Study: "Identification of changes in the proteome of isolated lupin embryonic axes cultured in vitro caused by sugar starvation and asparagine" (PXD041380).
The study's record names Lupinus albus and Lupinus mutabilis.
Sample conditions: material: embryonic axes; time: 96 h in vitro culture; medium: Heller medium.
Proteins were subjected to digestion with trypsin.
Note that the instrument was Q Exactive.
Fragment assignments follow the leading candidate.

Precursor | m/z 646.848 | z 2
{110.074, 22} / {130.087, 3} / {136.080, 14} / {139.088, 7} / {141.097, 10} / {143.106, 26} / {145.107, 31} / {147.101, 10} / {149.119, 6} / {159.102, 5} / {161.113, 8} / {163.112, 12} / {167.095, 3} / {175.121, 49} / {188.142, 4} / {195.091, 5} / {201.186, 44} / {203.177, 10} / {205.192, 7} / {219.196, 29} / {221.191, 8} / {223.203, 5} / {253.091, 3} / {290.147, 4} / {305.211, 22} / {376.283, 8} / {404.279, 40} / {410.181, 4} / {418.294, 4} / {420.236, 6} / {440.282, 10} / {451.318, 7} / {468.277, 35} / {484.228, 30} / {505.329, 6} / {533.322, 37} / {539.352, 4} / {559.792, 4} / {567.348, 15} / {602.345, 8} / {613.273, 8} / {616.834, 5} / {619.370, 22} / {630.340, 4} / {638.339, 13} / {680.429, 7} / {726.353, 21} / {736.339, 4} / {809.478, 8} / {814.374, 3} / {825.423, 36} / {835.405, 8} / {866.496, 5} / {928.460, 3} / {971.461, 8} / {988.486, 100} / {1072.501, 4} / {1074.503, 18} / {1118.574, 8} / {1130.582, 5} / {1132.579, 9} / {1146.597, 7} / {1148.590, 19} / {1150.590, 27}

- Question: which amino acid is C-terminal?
  R = arginine.

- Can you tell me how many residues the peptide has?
  It has 8 residues.

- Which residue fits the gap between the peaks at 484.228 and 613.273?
  gap=129.045; residue=glutamate (E); residue mass=129.043

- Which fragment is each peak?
  175.121 (y1); 825.423 (y7); 468.277 (b1); 484.228 (y4); 305.211 (cleaved tag); 110.074 (H immonium); 726.353 (y6); 567.348 (b2); 638.339 (parent-NH3(2+)); 440.282 (a1); 613.273 (y5); 809.478 (b4); 1118.574 (b7); 680.429 (b3); 866.496 (b5); 539.352 (a2); 290.147 (y2); 410.181 (y3-NH3); 559.792 (b7(2+))

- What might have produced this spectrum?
  [+304.2054]-YVLEGHDR
Confidence in the match: confident

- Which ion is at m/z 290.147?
  What appears at m/z 290.147 is y2, namely the last 2 residues (DR), charge 1+.